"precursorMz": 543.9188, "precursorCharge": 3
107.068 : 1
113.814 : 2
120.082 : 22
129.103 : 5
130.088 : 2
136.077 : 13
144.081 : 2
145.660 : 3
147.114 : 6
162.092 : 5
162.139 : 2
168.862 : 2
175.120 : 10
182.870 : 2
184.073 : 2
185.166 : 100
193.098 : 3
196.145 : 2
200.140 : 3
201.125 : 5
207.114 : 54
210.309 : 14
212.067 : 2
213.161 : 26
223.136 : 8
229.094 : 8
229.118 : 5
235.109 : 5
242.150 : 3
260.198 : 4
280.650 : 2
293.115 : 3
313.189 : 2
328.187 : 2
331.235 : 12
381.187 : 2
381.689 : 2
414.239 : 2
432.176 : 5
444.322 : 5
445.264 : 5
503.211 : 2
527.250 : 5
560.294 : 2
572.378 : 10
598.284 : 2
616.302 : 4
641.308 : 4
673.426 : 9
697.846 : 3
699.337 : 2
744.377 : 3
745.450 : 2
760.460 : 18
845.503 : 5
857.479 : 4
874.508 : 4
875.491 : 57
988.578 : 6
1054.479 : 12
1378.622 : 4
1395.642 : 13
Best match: SFNNIYEMAN[+0.9840]NRR - 0.99
PTMs: deamidation on N10
Molecular formula: C68H104N22O23S
Theoretical neutral mass: 1628.7365 Da
Precursor mass error: -1.2 ppm
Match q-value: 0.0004
Species: Bacillus subtilis
Measured neutral mass: 1628.735 Da
Residues whose order the peaks leave open: S1-F2, N4-I5, Y6-E7, M8-A9, N11-R12
Assigned peaks: 120.082 [imm F], 136.077 [imm Y], 175.120 [y1], 207.114 [a2], 223.136 [y3(2+)], 235.109 [b2], 280.650 [y4(2+)], 381.689 [y6(2+)], 445.264 [y3], 560.294 [y4], 641.308 [y10(2+)], 1054.479 [y8], 1378.622 [y11-17], 1395.642 [y11]

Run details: The specimen is from Bacillus subtilis subsp. subtilis str. 168. Recorded for this sample: strain: 168. The proteins had been digested by trypsin. The instrument in this experiment was Q Exactive.